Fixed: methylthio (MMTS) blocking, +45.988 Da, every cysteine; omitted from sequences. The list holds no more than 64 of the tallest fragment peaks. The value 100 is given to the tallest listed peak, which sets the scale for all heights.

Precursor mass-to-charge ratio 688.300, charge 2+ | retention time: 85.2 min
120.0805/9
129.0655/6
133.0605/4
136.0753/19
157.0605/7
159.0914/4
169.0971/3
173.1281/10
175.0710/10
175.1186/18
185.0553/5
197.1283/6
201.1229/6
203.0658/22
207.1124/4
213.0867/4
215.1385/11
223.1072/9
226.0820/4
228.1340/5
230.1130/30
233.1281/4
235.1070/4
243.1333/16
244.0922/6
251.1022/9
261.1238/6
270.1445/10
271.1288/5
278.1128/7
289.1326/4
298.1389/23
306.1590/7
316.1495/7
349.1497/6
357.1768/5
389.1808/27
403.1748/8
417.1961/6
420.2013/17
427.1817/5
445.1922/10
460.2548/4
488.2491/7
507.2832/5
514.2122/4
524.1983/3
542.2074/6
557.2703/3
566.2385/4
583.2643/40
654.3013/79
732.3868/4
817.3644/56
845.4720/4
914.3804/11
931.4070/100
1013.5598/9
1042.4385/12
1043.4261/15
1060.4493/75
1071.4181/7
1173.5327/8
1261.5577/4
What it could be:
* N[Deamidated]SLENYAYNMR, probability 0.98
Mods: deamidation on N1 | Elemental formula: C58H86N16O21S | Explained intensity: 76% | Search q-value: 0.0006 | Order taken from the database: N1-S2
Peak assignments:
| m/z | ion |
|---|---|
| 136.08 | immonium Y |
| 173.13 | SL-CO internal |
| 175.07 | a2 |
| 175.12 | y1 |
| 185.06 | b2-H2O |
| 201.12 | SL internal |
| 203.07 | b2 |
| 207.11 | YA-CO internal |
| 215.14 | LE-CO internal |
| 226.08 | EN-H2O internal |
| 235.11 | YA internal |
| 243.13 | LE internal |
| 244.09 | EN internal |
| 278.11 | NY internal |
| 289.13 | y2-NH3 |
| 298.14 | b3-H2O |
| 306.16 | y2 |
| 316.15 | b3 |
| 349.15 | NYA internal |
| 357.18 | LEN internal |
| 403.17 | y3-NH3 |
| 417.20 | a4 |
| 420.20 | y3 |
| 427.18 | b4-H2O |
| 445.19 | b4 |
| 542.21 | b5-NH3 |
| 566.24 | y4-NH3 |
| 583.26 | y4 |
| 654.30 | y5 |
| 817.36 | y6 |
| 914.38 | y7-NH3 |
| 931.41 | y7 |
| 1042.44 | y8-H2O |
| 1043.43 | y8-NH3 |
| 1060.45 | y8 |
| 1173.53 | y9 |

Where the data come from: Sample from Marchantia polymorpha. The proteins underwent trypsin digestion. Instrument and fragmentation method: Orbitrap Exploris 480, HCD.